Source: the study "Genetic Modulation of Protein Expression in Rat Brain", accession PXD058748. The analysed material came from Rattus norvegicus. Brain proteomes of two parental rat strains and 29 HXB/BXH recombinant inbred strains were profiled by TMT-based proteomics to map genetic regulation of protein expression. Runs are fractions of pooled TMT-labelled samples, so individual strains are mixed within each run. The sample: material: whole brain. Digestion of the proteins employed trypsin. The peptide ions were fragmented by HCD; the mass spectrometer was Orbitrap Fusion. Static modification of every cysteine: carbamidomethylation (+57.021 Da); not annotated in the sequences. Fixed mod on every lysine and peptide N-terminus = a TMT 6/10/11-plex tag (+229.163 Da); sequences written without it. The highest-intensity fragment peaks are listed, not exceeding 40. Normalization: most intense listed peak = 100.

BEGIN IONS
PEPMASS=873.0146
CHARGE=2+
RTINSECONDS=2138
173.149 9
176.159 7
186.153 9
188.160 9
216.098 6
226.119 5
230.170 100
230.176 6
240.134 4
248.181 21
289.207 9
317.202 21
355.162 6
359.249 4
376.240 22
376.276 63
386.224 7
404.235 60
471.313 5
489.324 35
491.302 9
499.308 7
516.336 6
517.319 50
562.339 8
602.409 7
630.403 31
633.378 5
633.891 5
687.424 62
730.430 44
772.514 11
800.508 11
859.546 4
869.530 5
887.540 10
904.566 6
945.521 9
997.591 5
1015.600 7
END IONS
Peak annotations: 216.098 int SQ | 226.119 int QP | 230.170 cleaved tag | 240.134 int PAA | 289.207 a1 | 317.202 b1 | 355.162 int PAAD | 359.249 y1-NH3 | 376.240 a2 | 376.276 y1 | 386.224 b2-H2O | 404.235 b2 | 489.324 a3 | 491.302 y2 | 499.308 b3-H2O | 517.319 b3 | 562.339 y3 | 602.409 a4 | 630.403 b4 | 633.378 y4 | 687.424 b5 | 730.430 y5 | 772.514 a6 | 800.508 b6 | 859.546 a7 | 869.530 b7-H2O | 887.540 b7 | 945.521 y7 | 997.591 b8-H2O | 1015.600 b8
Rank 1: SSLLGISQPAADK (prob. 99%)
Elemental formula: C71[13C]8H135N17[15N]2O24 | Monoisotopic mass: 1744.0136 Da | Precursor mass error: +0.6 ppm | Protein's organism: Rattus norvegicus